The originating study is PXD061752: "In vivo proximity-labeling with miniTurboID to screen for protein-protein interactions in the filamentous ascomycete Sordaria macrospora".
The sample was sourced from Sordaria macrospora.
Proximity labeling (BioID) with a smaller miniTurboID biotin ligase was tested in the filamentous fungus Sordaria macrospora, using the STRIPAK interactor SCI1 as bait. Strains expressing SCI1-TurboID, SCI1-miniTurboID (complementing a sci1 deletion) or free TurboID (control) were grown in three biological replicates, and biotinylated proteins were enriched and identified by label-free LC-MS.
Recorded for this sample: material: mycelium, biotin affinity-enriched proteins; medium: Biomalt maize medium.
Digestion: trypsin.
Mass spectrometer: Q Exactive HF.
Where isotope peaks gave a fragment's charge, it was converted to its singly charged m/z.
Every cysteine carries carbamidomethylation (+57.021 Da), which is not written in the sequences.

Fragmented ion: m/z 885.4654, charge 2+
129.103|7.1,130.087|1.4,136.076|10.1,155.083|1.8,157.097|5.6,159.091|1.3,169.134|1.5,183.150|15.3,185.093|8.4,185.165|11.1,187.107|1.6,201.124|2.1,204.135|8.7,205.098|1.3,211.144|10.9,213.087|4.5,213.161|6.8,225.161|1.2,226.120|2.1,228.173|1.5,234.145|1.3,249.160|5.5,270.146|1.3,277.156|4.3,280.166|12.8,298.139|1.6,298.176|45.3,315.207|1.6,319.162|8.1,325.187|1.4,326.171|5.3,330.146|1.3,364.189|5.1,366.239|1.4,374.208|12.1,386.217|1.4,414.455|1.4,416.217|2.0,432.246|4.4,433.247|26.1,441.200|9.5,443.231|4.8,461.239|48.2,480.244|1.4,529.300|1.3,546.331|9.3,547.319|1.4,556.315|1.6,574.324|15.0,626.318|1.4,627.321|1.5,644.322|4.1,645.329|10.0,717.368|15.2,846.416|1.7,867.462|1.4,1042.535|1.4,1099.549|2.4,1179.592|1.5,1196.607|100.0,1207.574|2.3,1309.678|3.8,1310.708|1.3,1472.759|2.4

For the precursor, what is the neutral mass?
From (m/z − 1.00728) × 2 we get 1768.916 Da.

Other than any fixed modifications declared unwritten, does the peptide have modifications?
None to report.

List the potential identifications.
SPIYIPGPVEPSFGPGR, 0.99

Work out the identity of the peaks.
136.08: immonium Y
155.08: internal PG
157.10: a2
183.15: internal PI-28
185.09: b2
205.10: internal FG
211.14: internal PI
249.16: internal IY-28
277.16: internal IY
280.17: b3-18
298.18: b3
326.17: internal PVE
374.21: internal PIY
386.22: y4
433.25: a4
443.23: b4-18
461.24: b4
480.24: internal PGPVE
546.33: a5
556.32: b5-18
574.32: b5
717.37: y7
846.42: y8
1042.54: y10
1099.55: y11
1179.59: y12-17
1196.61: y12
1309.68: y13
1472.76: y14

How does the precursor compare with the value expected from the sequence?
We calculate m/z 885.4647, so the error is +0.8 ppm.

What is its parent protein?
Formamidase (SMACR_03522, A0A8S9A2L7), residues 295 to 311.

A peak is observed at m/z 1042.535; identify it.
The ion y10 accounts for m/z 1042.535: the last 10 residues (PVEPSFGPGR), charge 1+.